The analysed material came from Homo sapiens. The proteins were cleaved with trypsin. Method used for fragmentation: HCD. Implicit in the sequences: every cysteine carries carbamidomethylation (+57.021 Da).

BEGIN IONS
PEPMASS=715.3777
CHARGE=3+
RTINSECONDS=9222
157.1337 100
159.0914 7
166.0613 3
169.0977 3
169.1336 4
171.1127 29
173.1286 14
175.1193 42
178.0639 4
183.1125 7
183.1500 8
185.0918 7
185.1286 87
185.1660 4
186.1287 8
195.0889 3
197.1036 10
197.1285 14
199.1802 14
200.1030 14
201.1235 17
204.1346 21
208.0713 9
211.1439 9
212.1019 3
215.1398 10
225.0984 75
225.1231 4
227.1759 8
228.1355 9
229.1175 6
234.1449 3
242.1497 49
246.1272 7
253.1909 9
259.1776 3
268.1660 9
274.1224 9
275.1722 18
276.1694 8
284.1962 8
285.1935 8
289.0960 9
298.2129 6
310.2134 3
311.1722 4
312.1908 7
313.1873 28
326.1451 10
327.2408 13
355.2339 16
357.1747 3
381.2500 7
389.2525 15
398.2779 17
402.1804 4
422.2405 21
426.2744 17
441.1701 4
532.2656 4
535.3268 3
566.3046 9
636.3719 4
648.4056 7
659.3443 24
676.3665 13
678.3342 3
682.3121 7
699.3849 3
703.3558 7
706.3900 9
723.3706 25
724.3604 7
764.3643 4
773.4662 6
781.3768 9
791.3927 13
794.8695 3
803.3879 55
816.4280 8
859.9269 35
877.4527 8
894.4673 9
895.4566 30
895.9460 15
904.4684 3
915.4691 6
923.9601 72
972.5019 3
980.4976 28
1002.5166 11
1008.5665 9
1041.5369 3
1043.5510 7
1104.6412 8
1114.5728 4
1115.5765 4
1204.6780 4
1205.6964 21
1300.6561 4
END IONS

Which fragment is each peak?
a2+ = 157.1337, int(LG) = 171.1127, y1+ = 175.1193, b2+ = 185.1286, int(TL-H2O) = 197.1285, int(LL-CO) = 199.1802, int(VE-CO) = 201.1235, int(TL) = 215.1398, int(LL) = 227.1759, int(VE) = 229.1175, int(LGA) = 242.1497, int(LC-CO) = 246.1272, int(LC) = 274.1224, int(LLG) = 284.1962, int(CQ) = 289.0960, b3+ = 298.2129, a4+ = 327.2408, b4+ = 355.2339, y3+ = 389.2525, a5+ = 398.2779, int(LCQ) = 402.1804, b5+ = 426.2744, y10++ = 566.3046, y12++ = 659.3443, b7+ = 699.3849, y13++ = 723.3706, y6+ = 773.4662, y14-NH3++ = 794.8695, y14++ = 803.3879, y15++ = 859.9269, y16++ = 895.4566, y17++ = 923.9601, y18++ = 980.4976, y9-NH3+ = 1043.5510, y10-NH3+ = 1114.5728, y10-NH3+ 13C = 1115.5765, y12-NH3+ = 1300.6561

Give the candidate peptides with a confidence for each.
ALLGALCQGEASAERVETLR
Posterior probability: 99%
Other candidates: -

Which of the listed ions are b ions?
b2, b3, b4, b5 and b7.

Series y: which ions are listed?
y1, y3, y6, y10, y12, y13, y14, y15, y16, y17 and y18.